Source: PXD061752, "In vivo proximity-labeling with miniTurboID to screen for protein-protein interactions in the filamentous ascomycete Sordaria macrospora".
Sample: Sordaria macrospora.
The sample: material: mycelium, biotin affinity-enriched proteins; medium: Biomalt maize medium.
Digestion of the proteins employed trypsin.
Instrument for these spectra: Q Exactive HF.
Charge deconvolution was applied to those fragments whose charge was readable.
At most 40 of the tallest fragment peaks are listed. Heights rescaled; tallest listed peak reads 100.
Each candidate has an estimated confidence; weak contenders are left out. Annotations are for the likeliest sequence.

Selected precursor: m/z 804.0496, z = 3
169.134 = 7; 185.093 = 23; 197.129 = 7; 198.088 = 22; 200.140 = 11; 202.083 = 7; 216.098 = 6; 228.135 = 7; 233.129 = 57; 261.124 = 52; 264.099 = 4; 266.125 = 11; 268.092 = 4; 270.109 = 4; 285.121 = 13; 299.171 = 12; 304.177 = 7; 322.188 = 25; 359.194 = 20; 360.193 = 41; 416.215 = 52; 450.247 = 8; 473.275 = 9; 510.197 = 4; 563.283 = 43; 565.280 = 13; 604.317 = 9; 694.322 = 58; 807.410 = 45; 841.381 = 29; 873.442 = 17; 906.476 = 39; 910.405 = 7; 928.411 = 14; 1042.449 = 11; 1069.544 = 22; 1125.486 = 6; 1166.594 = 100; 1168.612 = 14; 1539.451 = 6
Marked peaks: internal NT-H2O (198.088) | internal SN (202.083) | internal NT (216.098) | internal PY-CO (233.129) | internal PY (261.124) | internal HQ (266.125) | internal GPD (270.109) | b3-H2O (304.177) | b3 (322.188) | y3 (359.194) | internal PYV (360.193) | y4 (416.215) | b4 (450.247) | internal PYVI (473.275) | internal HQDE (510.197) | y5 (563.283) | b5 (565.280) | internal PYVIM (604.317) | b6 (694.322) | y7 (807.410) | b7 (841.381) | y8 (906.476) | b8-H2O (910.405) | b8 (928.411) | y9 (1069.544) | y10 (1166.594)
Best hit: ALHQDEFSNTTPYVIMFGPDK
How sure: 99%
Other possibilities: -
Error: -1.7 ppm | Explained intensity: 83% | Bonds covered: 13 of 20 | Order not fixed by the main ion series: A1-H3, N9-T11, I15-M16, P19-K21